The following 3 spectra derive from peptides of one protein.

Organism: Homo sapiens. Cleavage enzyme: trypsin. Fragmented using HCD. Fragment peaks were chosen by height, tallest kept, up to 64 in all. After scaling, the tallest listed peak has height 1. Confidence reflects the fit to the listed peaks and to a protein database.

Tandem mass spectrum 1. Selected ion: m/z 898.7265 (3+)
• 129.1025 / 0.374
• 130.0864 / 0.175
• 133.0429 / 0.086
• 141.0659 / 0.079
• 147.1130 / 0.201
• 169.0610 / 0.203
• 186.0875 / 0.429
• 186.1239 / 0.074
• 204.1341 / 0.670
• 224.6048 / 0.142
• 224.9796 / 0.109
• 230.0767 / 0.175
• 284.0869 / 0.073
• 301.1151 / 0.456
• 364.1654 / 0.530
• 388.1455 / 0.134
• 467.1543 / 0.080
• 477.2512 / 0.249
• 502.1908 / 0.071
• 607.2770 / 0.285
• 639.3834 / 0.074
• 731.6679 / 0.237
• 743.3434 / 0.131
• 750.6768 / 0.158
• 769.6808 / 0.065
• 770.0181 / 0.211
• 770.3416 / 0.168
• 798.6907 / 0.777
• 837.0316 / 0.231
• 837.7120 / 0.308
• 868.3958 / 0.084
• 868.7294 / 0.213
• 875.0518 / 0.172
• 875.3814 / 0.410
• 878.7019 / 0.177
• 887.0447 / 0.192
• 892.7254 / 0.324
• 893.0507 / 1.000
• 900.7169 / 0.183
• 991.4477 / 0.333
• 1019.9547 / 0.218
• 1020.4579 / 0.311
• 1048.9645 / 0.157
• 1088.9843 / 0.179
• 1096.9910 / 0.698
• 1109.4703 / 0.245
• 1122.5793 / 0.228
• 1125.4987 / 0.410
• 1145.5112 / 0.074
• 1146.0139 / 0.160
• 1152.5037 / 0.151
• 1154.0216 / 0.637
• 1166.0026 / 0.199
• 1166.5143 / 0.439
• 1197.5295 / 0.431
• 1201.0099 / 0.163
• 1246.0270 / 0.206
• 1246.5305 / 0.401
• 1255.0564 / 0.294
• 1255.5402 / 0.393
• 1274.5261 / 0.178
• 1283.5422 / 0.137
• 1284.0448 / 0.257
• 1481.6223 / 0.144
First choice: ANDSGGPGGPSPSERDRQYC[Carbamidomethyl]ELC[Carbamidomethyl]GK
Match confidence: 99%
Peak annotations: 129.1025 = y1-H2O; 130.0864 = y1-NH3; 133.0429 = immonium C(cam); 147.1130 = y1; 169.0610 = b2-NH3; 186.0875 = b2; 186.1239 = y2-H2O; 204.1341 = y2; 230.0767 = internal-ND; 284.0869 = b3-NH3; 301.1151 = b3; 364.1654 = y3; 388.1455 = b4; 477.2512 = y4; 502.1908 = b6; 607.2770 = y9^2+; 798.6907 = y22^3+; 837.0316 = y23^3+; 875.0518 = y24^3+; 875.3814 = y24^3+ 13C; 892.7254 = precursor-H2O^3+; 893.0507 = precursor-NH3^3+; 991.4477 = y16^2+; 1019.9547 = y17^2+; 1020.4579 = y17^2+ 13C; 1096.9910 = y19^2+; 1109.4703 = b21^2+; 1125.4987 = y20^2+; 1145.5112 = y21-NH3^2+; 1146.0139 = y21-NH3^2+ 13C; 1154.0216 = y21^2+; 1166.0026 = b22^2+; 1166.5143 = b22^2+ 13C; 1197.5295 = y22^2+; 1246.0270 = b23^2+; 1246.5305 = y23-NH3^2+; 1255.0564 = y23^2+; 1274.5261 = b24^2+; 1481.6223 = b16

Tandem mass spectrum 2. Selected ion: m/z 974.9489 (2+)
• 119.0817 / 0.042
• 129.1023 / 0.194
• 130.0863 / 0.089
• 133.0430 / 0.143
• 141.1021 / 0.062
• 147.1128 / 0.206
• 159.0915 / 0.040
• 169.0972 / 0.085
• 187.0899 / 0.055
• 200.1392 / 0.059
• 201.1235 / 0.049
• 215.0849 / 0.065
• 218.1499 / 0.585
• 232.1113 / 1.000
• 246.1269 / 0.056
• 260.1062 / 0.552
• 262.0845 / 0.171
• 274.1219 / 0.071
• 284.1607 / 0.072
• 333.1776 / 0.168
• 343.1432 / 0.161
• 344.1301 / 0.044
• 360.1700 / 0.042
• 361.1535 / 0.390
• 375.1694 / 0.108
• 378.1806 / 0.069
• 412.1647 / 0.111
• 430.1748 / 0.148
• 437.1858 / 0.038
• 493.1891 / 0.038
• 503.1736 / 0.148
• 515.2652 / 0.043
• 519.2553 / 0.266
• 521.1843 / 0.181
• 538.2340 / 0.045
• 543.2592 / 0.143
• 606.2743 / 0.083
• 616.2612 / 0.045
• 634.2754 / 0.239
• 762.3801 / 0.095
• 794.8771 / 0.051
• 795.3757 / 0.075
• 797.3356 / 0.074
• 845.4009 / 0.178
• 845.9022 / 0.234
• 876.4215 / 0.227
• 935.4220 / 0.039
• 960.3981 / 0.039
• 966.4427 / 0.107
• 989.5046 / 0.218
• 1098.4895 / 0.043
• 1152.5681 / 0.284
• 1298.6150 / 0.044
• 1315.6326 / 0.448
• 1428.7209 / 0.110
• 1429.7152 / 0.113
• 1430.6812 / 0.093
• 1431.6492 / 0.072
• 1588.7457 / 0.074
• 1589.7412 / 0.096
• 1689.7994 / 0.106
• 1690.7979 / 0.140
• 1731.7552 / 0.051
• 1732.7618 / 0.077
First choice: C[Carbamidomethyl]VTC[Carbamidomethyl]IYYLNKDWDAK
Match confidence: 99%
Peak annotations: 129.1023 = y1-H2O; 130.0863 = y1-NH3; 133.0430 = a1; 147.1128 = y1; 159.0915 = immonium W; 200.1392 = y2-H2O; 201.1235 = y2-NH3; 218.1499 = y2; 232.1113 = a2; 246.1269 = internal-C[Carbamidomethyl]I-CO; 260.1062 = b2; 262.0845 = internal-TC[Carbamidomethyl]; 274.1219 = internal-C[Carbamidomethyl]I; 333.1776 = y3; 343.1432 = b3-H2O; 361.1535 = b3; 375.1694 = internal-TC[Carbamidomethyl]I; 437.1858 = internal-C[Carbamidomethyl]IY; 493.1891 = a4; 503.1736 = b4-H2O; 519.2553 = y4; 521.1843 = b4; 538.2340 = internal-TC[Carbamidomethyl]IY; 606.2743 = a5; 616.2612 = b5-H2O; 634.2754 = b5; 762.3801 = y6; 794.8771 = y12^2+; 795.3757 = y12^2+ 13C; 797.3356 = b6; 845.4009 = y13^2+; 845.9022 = y13^2+ 13C; 876.4215 = y7; 960.3981 = b7; 966.4427 = precursor-NH3^2+; 989.5046 = y8; 1152.5681 = y9; 1315.6326 = b10; 1428.7209 = y11; 1429.7152 = y11 13C; 1588.7457 = y12; 1589.7412 = y12 13C; 1689.7994 = y13; 1690.7979 = y13 13C; 1731.7552 = b13; 1732.7618 = b13 13C

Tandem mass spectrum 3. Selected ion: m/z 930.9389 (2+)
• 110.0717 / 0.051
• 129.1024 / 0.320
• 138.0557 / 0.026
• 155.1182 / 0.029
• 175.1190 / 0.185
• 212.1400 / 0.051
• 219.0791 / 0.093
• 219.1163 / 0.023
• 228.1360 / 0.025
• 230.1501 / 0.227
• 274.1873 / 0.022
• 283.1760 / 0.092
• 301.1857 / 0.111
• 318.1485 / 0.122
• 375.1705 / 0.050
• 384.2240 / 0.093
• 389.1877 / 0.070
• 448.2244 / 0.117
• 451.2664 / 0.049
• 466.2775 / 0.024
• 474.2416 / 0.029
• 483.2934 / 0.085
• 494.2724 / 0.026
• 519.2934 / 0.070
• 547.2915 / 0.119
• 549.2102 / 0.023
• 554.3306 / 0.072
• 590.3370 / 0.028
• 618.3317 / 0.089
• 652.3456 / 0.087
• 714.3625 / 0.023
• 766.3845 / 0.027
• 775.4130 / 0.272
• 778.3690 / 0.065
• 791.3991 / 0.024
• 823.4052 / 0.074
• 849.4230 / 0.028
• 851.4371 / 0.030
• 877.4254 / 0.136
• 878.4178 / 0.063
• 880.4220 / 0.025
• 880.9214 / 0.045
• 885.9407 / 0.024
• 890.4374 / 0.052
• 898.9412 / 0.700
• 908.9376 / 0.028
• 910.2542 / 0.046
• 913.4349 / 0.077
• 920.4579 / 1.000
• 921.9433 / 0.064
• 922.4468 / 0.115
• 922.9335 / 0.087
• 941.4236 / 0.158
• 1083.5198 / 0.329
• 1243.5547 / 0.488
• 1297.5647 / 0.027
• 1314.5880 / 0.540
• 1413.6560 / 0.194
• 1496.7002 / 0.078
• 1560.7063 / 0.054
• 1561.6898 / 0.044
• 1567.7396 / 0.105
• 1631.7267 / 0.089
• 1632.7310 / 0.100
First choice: TKAM[Oxidation]VAC[Carbamidomethyl]YPGNGTGYVR
Match confidence: 99%
Peak annotations: 175.1190 = y1; 212.1400 = b2-H2O; 219.0791 = internal-AM[Oxidation]; 230.1501 = b2; 274.1873 = y2; 283.1760 = b3-H2O; 301.1857 = b3; 318.1485 = internal-AM[Oxidation]V; 384.2240 = b4-CH4SO; 389.1877 = internal-AM[Oxidation]VA; 448.2244 = b4; 483.2934 = b5-CH4SO; 494.2724 = y4; 519.2934 = a5; 547.2915 = b5; 554.3306 = b6-CH4SO; 590.3370 = a6; 618.3317 = b6; 652.3456 = y6; 714.3625 = b7-CH4SO; 766.3845 = y7; 823.4052 = y8; 877.4254 = b8-CH4SO; 880.4220 = y16^2+; 880.9214 = y16^2+ 13C; 898.9412 = precursor-CH4SO^2+; 920.4579 = y9; 921.9433 = precursor-H2O^2+; 922.4468 = precursor-H2O^2+ 13C; 941.4236 = b8; 1083.5198 = y10; 1243.5547 = y11; 1297.5647 = y12-NH3; 1314.5880 = y12; 1413.6560 = y13; 1496.7002 = y14-CH4SO; 1560.7063 = y14; 1567.7396 = y15-CH4SO; 1631.7267 = y15; 1632.7310 = y15 13C

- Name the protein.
  Egl nine homolog 1 (EGLN1, Q9GZT9).

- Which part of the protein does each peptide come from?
  ANDSGGPGGPSPSERDRQYCELCGK (2-26), TKAMVACYPGNGTGYVR (296-312), CVTCIYYLNKDWDAK (323-337).

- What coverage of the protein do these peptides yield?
  They cover 13% of the protein, 57 of its 426 residues.